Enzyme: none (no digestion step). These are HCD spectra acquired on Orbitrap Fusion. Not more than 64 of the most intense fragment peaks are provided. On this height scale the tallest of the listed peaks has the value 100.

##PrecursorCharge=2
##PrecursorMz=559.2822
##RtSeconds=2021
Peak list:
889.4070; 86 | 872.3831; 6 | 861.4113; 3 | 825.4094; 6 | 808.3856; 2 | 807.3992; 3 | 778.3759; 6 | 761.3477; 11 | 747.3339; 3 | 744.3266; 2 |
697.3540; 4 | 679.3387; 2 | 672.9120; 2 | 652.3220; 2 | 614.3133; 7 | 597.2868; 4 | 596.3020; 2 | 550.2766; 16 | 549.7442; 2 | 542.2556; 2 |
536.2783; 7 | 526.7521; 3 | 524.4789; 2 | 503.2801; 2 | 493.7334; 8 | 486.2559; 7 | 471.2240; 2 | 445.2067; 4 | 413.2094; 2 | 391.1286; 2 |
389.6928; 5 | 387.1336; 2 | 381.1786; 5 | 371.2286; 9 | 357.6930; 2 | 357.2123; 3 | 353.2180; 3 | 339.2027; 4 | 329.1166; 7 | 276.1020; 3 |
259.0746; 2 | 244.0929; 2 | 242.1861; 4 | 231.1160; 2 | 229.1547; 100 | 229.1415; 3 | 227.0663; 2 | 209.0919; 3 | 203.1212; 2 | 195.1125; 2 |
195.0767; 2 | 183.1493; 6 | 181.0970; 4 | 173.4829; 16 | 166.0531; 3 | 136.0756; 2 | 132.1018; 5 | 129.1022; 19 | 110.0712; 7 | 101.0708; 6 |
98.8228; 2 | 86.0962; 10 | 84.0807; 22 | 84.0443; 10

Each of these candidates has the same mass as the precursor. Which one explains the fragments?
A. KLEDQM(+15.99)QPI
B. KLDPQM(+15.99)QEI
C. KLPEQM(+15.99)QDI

Option: A; peptide: KLEDQM(+15.99)QPI. How many b and y ions does each candidate match? 13 for A, 5 for B and 3 for C.

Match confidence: 99%
What each peak is:
132.1018: y1
229.1547: y2
357.2123: y3
747.3339: y6
242.1861: b2
371.2286: b3
486.2559: b4
614.3133: b5
761.3477: b6
381.1786: b6++
889.4070: b7
445.2067: b7++
493.7334: b8++
339.2027: y3-H2O
353.2180: b3-H2O
596.3020: b5-H2O
597.2868: b5-NH3
697.3540: b6-CH4SO
744.3266: b6-NH3
825.4094: b7-CH4SO
872.3831: b7-NH3
861.4113: a7
550.2766: p-H2O++
244.0929: internal DQ
276.1020: internal QM(+15.99)
391.1286: internal DQM(+15.99)
84.0443: imm E-H2O
84.0807: imm K-NH3
86.0962: imm L/I
101.0708: imm Q